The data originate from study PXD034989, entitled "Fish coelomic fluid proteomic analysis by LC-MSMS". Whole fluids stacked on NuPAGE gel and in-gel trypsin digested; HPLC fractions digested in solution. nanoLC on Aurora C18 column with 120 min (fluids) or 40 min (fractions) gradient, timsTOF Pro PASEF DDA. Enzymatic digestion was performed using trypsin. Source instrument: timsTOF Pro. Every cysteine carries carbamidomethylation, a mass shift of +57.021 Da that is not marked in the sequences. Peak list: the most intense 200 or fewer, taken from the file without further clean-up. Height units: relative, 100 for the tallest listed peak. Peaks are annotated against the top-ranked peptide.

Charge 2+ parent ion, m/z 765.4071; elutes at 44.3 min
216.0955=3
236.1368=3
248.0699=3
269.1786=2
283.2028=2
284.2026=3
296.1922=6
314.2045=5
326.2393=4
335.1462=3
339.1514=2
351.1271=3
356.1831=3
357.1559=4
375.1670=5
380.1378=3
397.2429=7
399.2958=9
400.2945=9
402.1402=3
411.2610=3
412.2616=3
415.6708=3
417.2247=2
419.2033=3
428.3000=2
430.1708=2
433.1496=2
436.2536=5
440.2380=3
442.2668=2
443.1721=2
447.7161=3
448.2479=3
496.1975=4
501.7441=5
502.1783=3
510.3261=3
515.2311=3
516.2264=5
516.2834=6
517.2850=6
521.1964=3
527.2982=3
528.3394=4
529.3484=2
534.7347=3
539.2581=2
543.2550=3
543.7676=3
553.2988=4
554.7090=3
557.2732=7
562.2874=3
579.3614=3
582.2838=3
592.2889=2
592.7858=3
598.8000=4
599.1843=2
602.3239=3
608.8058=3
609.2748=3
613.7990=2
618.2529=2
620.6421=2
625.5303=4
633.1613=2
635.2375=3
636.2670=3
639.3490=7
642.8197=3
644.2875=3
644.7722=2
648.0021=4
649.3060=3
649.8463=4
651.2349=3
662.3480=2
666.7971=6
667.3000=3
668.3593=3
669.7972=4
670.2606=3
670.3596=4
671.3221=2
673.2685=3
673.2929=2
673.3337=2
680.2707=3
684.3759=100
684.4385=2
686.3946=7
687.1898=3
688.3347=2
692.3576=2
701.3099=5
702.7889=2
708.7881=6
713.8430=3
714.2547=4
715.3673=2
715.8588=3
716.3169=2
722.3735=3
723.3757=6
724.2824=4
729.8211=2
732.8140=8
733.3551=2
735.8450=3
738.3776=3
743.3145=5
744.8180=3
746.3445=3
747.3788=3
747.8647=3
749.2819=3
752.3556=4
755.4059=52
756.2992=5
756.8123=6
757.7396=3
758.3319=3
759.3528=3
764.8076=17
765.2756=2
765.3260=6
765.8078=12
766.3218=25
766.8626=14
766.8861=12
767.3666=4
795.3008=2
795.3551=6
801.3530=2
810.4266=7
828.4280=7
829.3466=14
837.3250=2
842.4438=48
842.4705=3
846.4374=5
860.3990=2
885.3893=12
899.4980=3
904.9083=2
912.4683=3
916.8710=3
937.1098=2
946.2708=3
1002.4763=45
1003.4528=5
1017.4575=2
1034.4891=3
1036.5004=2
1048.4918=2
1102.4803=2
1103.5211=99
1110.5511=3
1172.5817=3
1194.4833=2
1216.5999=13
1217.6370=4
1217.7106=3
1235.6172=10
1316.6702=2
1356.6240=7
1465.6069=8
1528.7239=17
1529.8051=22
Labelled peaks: 417.2247 [y4], 516.2834 [y5], 684.3759 [y7], 755.4059 [y8], 842.4438 [y9], 1002.4763 [y10], 501.7441 [y10^2+], 1103.5211 [y11], 1216.5999 [y12], 608.8058 [y12^2+], 314.2045 [b3], 528.3394 [b5], 846.4374 [b8], 738.3776 [y8-NH3], 543.2550 [y11-H2O^2+], 296.1922 [b3-H2O], 510.3261 [b5-H2O], 670.3596 [b6-H2O], 828.4280 [b8-H2O], 1529.8051 [precursor], 248.0699 [internal CS], 357.1559 [internal ITC-H2O], 375.1670 [internal ITC]
Leading candidate: ITVITCSAPAVANGR
Assignment confidence: confident
Could also be: none
PTMs: only the fixed ones | Formula: C64H112N20O21S | Theoretical neutral mass: 1528.8032 Da | Mass error: -2.3 ppm | Cleavages seen: 8 of 14 | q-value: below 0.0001 | Measured neutral mass: 1528.800 Da | Order taken from the database: I1-V3, P9-A10, A12-R15